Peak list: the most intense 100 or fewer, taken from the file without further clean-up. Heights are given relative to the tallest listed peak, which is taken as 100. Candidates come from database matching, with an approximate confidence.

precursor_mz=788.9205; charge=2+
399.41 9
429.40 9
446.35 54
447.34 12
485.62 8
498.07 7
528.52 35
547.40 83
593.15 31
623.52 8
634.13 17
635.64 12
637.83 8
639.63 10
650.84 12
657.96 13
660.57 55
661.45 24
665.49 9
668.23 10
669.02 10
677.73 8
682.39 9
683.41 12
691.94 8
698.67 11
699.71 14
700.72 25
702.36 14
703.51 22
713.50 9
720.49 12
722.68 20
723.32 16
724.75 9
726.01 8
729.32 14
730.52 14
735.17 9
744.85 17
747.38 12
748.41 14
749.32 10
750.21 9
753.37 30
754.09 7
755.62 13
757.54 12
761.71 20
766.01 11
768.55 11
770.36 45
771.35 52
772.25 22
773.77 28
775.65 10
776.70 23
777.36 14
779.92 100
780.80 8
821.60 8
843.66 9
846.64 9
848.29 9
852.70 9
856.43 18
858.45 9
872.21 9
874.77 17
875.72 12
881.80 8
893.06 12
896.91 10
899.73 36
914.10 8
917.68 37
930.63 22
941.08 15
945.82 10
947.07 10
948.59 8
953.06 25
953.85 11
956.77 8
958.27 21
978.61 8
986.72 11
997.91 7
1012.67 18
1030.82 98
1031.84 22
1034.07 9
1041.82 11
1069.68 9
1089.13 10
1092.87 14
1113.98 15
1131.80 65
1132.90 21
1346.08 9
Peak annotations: 446.35 -> y4+, 547.40 -> y5+, 660.57 -> y6+, 773.77 -> y7+, 874.77 -> y8+, 945.82 -> y9+, 1092.87 -> y10+, 703.51 -> b6+, 917.68 -> b8+, 1030.82 -> b9+, 1131.80 -> b10+, 755.62 -> y7-H2O+, 899.73 -> b8-H2O+, 1012.67 -> b9-H2O+, 779.92 -> prec-H2O++, 447.34 -> y4+ M+1, 661.45 -> y6+ M+1, 875.72 -> y8+ M+1, 1031.84 -> b9+ M+1, 1132.90 -> b10+ M+1
First choice: DLQQFATILTPSSR
Match confidence: very high
Mods: none | Chemical formula: C69H113N19O23 | Theoretical neutral mass: 1575.8257 Da | Precursor mass error: +0.5 ppm | Explained intensity: 41% | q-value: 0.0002

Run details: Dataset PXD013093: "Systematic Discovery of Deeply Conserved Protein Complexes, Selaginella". This sample is of Selaginella moellendorffii origin. Recorded for this sample: run type: fraction series; material: green tissue; extract: native protein extract, size exclusion chromatography; fraction: SEC fraction 03. The digest was prepared with trypsin. Note that the instrument was Orbitrap Fusion Lumos. Low-resolution MS/MS; allow 0.5 m/z on fragment masses.